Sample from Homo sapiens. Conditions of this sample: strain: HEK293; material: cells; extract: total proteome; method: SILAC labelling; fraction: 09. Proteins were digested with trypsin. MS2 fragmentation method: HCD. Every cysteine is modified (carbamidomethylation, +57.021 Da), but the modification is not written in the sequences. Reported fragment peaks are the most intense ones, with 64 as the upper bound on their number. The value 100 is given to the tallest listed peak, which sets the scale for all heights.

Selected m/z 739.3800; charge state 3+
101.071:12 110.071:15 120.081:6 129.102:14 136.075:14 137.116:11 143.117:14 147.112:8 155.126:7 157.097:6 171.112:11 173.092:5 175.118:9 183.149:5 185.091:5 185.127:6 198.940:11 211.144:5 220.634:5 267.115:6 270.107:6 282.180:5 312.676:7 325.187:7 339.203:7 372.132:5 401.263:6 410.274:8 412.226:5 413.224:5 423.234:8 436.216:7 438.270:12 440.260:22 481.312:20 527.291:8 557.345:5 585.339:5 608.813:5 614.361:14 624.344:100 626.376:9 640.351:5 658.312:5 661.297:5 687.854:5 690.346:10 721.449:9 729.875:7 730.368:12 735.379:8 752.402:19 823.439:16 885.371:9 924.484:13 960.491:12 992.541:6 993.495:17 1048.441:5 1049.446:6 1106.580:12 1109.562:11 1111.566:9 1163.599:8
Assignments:
175.12 → y1 +R
440.26 → y4 +PPA
220.63 → y4^2
527.29 → y5 +S
624.34 → y6 +P
312.68 → y6^2
752.40 → y7 +Q
823.44 → y8 +A
412.23 → y8^2
924.48 → y9 +T
1109.56 → y11 +GQ
410.27 → b4
481.31 → b5 +A
993.50 → b11
1106.58 → b12 +L
1163.60 → b13 +G
423.23 → y4-17
735.38 → y7-17
687.85 → b15-18^2
143.12 → int. GL-28
157.10 → int. PS-28
171.11 → int. GL
173.09 → int. TA
183.15 → int. PL-28
185.09 → int. PS
185.13 → int. LA
211.14 → int. PL
270.11 → int. PGD
282.18 → int. PLA
101.07 → imm. Q
First choice: KPLAAPGDGEGLGQTAQPSPPAR with an M+1 precursor, 65% or KPLAAPGDGEGLGQ(+0.98)TAQPSPPAR, 25%
Protein match: Centrosomal protein of 170 kDa protein B (CEP170B, Q9Y4F5)
Protein positions: 811-833